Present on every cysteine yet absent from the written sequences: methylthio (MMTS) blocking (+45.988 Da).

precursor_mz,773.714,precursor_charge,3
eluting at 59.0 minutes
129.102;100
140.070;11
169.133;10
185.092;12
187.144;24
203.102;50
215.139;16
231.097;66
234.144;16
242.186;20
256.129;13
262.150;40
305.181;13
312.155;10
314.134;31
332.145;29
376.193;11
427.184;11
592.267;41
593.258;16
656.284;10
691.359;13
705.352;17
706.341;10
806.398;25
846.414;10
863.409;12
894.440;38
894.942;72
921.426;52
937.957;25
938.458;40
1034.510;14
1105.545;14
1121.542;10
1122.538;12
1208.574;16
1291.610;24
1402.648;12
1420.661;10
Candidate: TETLSPSALQGEGGKGDGESLASK, high
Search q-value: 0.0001 | Protein match: Phosphoglycerate kinase (AXG93_1543s1030, A0A176VXE6) | Position in protein: 72-95 | Organism: Marchantia polymorpha | Residues whose order the peaks leave open: T1-E2, P6-Q10, G11-E12, G13-K15, G16-D17, G18-L21, S23-K24
Peak identities:
234.144,y2
305.181,y3
691.359,y7
863.409,y9
1105.545,y12
1291.610,y14
894.440,y19^2
937.957,y20^2
231.097,b2
332.145,b3
129.102,y1-H2O
1402.648,y15-NH3
314.134,b3-H2O
203.102,a2
256.129,internal PSA
894.942,y19^2 iso1
938.458,y20^2 iso1
Probable co-eluting peptide: LKPVDDTQSQSSIDTITDNSR/3 at m/z 774.05, with b2 242.186, y2 262.150, y3 376.193, y5 592.267, y6 705.352, y7 806.398, y8 921.426, y9 1034.510, y10 1121.542, y11 1208.574

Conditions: The sample is from Marchantia polymorpha. Digestion enzyme: trypsin. MS/MS on Orbitrap Exploris 480, fragmentation by HCD.